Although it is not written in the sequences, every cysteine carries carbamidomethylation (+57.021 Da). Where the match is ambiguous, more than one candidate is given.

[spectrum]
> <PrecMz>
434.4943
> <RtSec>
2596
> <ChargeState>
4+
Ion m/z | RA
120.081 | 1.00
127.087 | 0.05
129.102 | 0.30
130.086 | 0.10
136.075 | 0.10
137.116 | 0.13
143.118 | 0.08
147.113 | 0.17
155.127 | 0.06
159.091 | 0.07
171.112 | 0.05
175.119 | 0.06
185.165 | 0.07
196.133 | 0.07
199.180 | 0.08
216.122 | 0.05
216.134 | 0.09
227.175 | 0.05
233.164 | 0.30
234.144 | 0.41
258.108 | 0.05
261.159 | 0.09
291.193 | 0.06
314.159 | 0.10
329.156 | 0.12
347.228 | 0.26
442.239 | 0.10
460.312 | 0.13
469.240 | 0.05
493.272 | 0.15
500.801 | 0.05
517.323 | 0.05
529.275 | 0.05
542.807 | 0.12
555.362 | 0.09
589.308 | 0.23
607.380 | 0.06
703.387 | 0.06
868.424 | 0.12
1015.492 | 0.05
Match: FLGRDPKQDAFLLSK
Match confidence: confident, 99%
Elemental formula: C80H127N21O22 | Calculated monoisotopic mass: 1733.9465 Da | Mass error: +0.9 ppm | Cleavages seen: 8 of 14 | From protein: Thimet oligopeptidase (THOP1, P52888) | Order not fixed by the main ion series: F1-L2, G3-D5, P6-D9
Identified fragments:
* 120.081 = F immonium
* 129.102 = y1-18
* 130.086 = y1-17
* 143.118 = internal LG-28
* 147.113 = y1
* 171.112 = internal LG
* 199.180 = internal LL-28
* 216.134 = y2-18
* 227.175 = internal LL
* 233.164 = a2
* 234.144 = y2
* 261.159 = b2
* 329.156 = internal GRD
* 347.228 = y3
* 442.239 = internal LGRD
* 460.312 = y4
* 469.240 = internal DPKQ
* 529.275 = b9(2+)
* 589.308 = b5
* 607.380 = y5

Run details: Source organism: Homo sapiens. Conditions of this sample: strain: MDA-MB-231; material: conditioned medium (secretome); method: SILAC, Q Exactive. Protease for the digest: trypsin. MS/MS fragmentation: HCD.